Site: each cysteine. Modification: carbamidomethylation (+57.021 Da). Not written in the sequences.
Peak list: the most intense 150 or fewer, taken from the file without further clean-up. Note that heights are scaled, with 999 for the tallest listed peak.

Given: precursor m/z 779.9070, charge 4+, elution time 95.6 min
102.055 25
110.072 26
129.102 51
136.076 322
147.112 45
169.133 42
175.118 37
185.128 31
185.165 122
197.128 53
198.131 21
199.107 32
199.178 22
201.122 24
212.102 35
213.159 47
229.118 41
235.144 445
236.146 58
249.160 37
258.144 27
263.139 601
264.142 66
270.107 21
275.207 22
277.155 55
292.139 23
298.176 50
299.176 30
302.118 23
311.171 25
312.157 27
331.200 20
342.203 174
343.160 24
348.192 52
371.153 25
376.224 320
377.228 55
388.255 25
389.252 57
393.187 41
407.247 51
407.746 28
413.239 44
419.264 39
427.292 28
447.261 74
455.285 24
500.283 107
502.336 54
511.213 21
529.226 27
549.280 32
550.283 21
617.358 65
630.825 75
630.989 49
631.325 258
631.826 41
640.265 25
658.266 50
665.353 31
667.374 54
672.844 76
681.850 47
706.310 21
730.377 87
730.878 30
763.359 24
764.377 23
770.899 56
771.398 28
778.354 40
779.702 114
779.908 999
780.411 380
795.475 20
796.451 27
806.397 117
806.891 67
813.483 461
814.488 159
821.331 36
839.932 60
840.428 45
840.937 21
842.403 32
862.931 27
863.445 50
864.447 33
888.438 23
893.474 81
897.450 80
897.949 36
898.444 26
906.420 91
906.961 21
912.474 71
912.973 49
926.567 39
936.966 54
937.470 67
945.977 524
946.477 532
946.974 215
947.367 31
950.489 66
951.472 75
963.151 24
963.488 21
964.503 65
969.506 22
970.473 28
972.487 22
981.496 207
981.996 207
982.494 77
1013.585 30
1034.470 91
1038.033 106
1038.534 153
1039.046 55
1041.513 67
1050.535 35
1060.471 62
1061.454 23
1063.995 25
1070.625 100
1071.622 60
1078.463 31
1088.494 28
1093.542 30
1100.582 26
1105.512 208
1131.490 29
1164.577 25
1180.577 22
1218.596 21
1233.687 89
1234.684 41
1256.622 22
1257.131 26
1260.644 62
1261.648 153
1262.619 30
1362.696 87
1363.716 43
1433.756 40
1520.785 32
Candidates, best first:
#1 LVPGHTPSEPQLRPEGQLSEADLNYLQK | high
PTMs: none
Formula: C137H218N38O45
Share of listed intensity explained: 18%
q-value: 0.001
Protein: Hyaluronidase-2 (Hyal2, O35632)
Residues: 396-423
Species: Mus musculus
Measured neutral mass: 3115.599 Da
Order not fixed by the main ion series: L1-V2, P3-T6, P7-S8, E9-Q17, D22-L23, N24-Y25, L26-Q27
What each peak is: Imm-E at 102.055 | Imm-H at 110.072 | y1-H2O at 129.102 | Imm-Y at 136.076 | y1 at 147.112 | a2 at 185.165 | b2 at 213.159 | y2-NH3 at 258.144 | y3 at 388.255 | y5 at 665.353 | prec++++ at 779.908 | b16-NH3++ at 839.932 | b16-NH3++ M+1 at 840.428 | b16-NH3++ M+2 at 840.937 | y7 at 893.474 | b17++ at 912.474 | b17++ M+1 at 912.973 | y8 at 964.503 | y9 at 1093.542 | y20++ at 1164.577 | y10 at 1180.577 | y22++ at 1256.622 | y22++ M+1 at 1257.131
Apparently also in the isolation window: VYLAPDGTSAEYGSIPVDINKK (3+, m/z 779.74): b2 at 263.139 | y2 at 275.207 | b3 at 376.224 | y3 at 389.252 | b4 at 447.261 | y4 at 502.336 | y5 at 617.358 | y7 at 813.483 | y8 at 926.567 | y11 at 1233.687 | y13 at 1433.756 | y14 at 1520.785

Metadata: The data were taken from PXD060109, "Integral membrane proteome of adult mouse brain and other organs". The sample originates from Mus musculus. Recorded for this sample: genotype: wild type; material: kidney; extract: integral membrane fraction (carbonate-extracted); time: adult. Proteolytic enzyme: trypsin.